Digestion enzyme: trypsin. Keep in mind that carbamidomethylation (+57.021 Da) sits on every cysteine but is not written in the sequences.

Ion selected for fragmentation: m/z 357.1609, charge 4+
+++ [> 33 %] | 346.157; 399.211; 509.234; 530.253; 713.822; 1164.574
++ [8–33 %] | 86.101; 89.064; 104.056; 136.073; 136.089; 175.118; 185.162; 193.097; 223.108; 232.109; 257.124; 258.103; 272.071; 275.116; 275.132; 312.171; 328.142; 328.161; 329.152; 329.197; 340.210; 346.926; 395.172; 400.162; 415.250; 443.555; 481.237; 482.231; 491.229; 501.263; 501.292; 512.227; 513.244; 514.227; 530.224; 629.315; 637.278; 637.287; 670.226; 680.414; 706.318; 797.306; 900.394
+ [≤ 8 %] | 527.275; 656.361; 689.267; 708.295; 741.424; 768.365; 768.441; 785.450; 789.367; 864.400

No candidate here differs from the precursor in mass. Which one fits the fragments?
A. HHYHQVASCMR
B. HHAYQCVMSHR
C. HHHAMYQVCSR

Chosen: B (HHAYQCVMSHR).

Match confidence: 99%
Marked peaks: 175.118 -> y1, 312.171 -> y2, 399.211 -> y3, 530.253 -> y4, 629.315 -> y5, 395.172 -> y6++, 346.157 -> b3, 509.234 -> b4, 637.287 -> b5, 797.306 -> b6, 512.227 -> y4-H2O, 900.394 -> y7-NH3, 136.073 -> imm(Y)